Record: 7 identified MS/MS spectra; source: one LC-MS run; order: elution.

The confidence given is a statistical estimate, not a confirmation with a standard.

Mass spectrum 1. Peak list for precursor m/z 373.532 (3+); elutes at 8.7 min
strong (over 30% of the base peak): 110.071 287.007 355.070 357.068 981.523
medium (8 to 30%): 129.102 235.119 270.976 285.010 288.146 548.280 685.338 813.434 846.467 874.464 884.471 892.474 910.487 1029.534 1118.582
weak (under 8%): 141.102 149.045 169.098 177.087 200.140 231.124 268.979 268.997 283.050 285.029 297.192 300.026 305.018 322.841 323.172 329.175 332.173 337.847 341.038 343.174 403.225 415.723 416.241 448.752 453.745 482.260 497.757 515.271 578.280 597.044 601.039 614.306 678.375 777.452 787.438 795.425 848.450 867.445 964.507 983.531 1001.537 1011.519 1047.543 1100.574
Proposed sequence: HPAKHRNTSA, probability 99%
Backbone bonds with an ion: 7 of 9
Neutral mass: 1117.574 Da
Residues whose order the peaks leave open: R6-T8
Explained peaks: 177.087 [y2]; 548.280 [y5]; 685.338 [y6]; 343.174 [y6^2+]; 813.434 [y7]; 884.471 [y8]; 981.523 [y9]; 235.119 [b2]; 1029.534 [b9]; 515.271 [b9^2+]; 795.425 [y7-H2O]; 867.445 [y8-NH3]; 482.260 [y9-H2O^2+]; 288.146 [b3-H2O]; 416.241 [b4-H2O]; 1011.519 [b9-H2O]; 1001.537 [a9]; 1118.582 [precursor]; 297.192 [PAK internal]; 110.071 [imm. H]

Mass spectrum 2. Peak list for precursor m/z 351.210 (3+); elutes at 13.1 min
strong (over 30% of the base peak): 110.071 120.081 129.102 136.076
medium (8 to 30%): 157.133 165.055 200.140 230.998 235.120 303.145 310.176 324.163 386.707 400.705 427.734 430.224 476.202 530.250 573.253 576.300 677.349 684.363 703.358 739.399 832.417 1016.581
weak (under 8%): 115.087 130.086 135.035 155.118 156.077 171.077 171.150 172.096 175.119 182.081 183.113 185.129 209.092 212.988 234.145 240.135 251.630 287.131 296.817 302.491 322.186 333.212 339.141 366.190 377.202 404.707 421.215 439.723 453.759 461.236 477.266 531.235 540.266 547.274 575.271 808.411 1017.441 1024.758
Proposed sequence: KALAKTEKY, probability 90%
Backbone bonds with an ion: 5 of 8
Neutral mass: 1050.608 Da
Residues whose order the peaks leave open: K1-A2, A4-K5, T6-E7
Explained peaks: 182.081 [y1]; 310.176 [y2]; 540.266 [y4]; 739.399 [y6]; 200.140 [b2]; 183.113 [b2-NH3]; 136.076 [imm. Y]

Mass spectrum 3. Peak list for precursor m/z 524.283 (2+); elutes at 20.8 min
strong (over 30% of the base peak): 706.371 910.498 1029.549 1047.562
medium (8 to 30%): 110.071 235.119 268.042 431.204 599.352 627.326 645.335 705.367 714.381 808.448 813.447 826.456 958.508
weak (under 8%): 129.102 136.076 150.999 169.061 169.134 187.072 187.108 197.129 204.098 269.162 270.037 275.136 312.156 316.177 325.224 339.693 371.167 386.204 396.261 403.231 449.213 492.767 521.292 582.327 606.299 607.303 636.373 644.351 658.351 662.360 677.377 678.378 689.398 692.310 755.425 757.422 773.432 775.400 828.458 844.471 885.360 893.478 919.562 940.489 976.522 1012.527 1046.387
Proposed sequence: HPVDPVKANA, probability 99%
Backbone bonds with an ion: 8 of 9
Neutral mass: 1046.551 Da
Residues whose order the peaks leave open: P5-V6
Explained peaks: 204.098 [y2]; 275.136 [y3]; 403.231 [y4]; 599.352 [y6]; 714.381 [y7]; 813.447 [y8]; 910.498 [y9]; 235.119 [b2]; 449.213 [b4]; 645.335 [b6]; 773.432 [b7]; 844.471 [b8]; 958.508 [b9]; 187.072 [y2-NH3]; 386.204 [y4-NH3]; 582.327 [y6-NH3]; 893.478 [y9-NH3]; 316.177 [b3-H2O]; 431.204 [b4-H2O]; 627.326 [b6-H2O]; 755.425 [b7-H2O]; 826.456 [b8-H2O]; 1047.562 [precursor]; 312.156 [PVD internal]; 325.224 [PVK internal]; 396.261 [PVKA internal]; 636.373 [PVDPVK internal]; 110.071 [imm. H]

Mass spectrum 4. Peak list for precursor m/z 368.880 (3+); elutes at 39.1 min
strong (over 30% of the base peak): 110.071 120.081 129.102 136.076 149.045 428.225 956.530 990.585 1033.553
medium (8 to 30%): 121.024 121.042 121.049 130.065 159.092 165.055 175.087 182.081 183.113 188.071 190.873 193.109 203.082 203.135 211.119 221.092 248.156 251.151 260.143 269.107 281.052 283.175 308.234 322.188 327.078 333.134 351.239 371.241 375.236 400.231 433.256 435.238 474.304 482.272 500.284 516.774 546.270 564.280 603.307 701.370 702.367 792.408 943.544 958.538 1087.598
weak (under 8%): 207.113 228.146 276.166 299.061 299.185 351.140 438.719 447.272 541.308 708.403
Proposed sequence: KALHLMKTY, probability 90%
Backbone bonds with an ion: 2 of 8
Neutral mass: 1103.618 Da
Residues whose order the peaks leave open: K1-L3, H4-T8
Explained peaks: 182.081 [y1]; 792.408 [y6]; 183.113 [b2-NH3]; 433.256 [b4-NH3]; 110.071 [imm. H]; 136.076 [imm. Y]

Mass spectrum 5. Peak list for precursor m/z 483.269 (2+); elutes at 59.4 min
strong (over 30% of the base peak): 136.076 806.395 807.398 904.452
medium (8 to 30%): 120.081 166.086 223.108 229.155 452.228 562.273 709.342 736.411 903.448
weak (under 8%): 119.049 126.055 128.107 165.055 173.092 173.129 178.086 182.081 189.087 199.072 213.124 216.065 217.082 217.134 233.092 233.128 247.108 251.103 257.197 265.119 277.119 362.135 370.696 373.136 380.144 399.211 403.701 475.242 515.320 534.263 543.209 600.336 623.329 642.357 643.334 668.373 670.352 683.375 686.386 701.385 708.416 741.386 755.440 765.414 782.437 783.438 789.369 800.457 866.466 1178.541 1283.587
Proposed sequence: VTKVSVGEF, probability 90%
Backbone bonds with an ion: 4 of 8
Neutral mass: 964.523 Da
Residues whose order the peaks leave open: K3-S5, V6-E8
Explained peaks: 166.086 [y1]; 765.414 [y7]; 866.466 [y8]; 515.320 [b5]; 800.457 [b8]; 277.119 [y2-H2O]; 782.437 [b8-H2O]; 173.129 [a2]; 120.081 [imm. F]
Probably mixed in: YSEYPPFSHRY/3 at m/z 482.56, with 182.081 [y1]; 251.103 [b2]; 380.144 [b3]; 475.242 [y3]; 543.209 [b4]; 562.273 [y4]; 709.342 [y5]; 806.395 [y6]; 903.448 [y7]

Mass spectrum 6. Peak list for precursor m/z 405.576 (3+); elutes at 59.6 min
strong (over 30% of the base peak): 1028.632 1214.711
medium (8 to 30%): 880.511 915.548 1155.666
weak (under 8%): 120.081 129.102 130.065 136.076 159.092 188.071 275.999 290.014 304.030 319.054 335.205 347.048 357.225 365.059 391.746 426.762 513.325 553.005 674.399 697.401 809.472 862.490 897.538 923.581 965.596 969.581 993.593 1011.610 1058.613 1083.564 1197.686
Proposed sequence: RVRESLRIW, probability 90%
Backbone bonds with an ion: 3 of 8
Neutral mass: 1213.706 Da
Residues whose order the peaks leave open: V2-E4, S5-R7, I8-W9
Explained peaks: 674.399 [y5]; 1058.613 [y8]; 897.538 [b7]; 120.081 [b2-NH3^2+]; 880.511 [b7-NH3]; 993.593 [b8-NH3]; 1214.711 [precursor]; 159.092 [imm. W]

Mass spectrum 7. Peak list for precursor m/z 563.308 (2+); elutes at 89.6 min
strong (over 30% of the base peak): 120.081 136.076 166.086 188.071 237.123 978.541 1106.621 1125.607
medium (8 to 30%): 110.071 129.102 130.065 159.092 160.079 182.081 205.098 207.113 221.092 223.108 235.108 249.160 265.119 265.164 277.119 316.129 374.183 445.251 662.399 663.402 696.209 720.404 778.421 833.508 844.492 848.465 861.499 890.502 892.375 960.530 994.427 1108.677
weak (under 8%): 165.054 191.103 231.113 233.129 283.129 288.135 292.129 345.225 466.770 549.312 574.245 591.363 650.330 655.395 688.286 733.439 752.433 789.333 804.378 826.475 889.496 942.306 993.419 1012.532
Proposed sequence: FSLKLYHAF, probability 99%
Backbone bonds with an ion: 7 of 8
Neutral mass: 1124.601 Da
Residues whose order the peaks leave open: L5-Y6
Explained peaks: 166.086 [y1]; 237.123 [y2]; 374.183 [y3]; 650.330 [y5]; 778.421 [y6]; 978.541 [y8]; 235.108 [b2]; 752.433 [b6]; 889.496 [b7]; 445.251 [b7^2+]; 960.530 [b8]; 207.113 [a2]; 861.499 [a7]; 1125.607 [precursor]; 110.071 [imm. H]; 120.081 [imm. F]; 136.076 [imm. Y]
Probably mixed in: LYQEVFGRL/2 at m/z 562.81, with 345.225 [y3]; 591.363 [y5]; 720.404 [y6]; 848.465 [y7]

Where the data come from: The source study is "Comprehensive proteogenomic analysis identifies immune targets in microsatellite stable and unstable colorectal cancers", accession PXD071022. The analysed material came from Homo sapiens. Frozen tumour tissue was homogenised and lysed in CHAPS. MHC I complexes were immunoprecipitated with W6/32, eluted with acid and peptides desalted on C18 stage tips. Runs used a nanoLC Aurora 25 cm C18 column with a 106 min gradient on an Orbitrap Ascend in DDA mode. Sample conditions: material: primary tumor tissue (colon); clinical group: colorectal adenocarcinoma; extract: HLA class I peptides (W6/32 immunoprecipitation). No protease step here; the peptides were measured undigested. Data acquired on Orbitrap Ascend.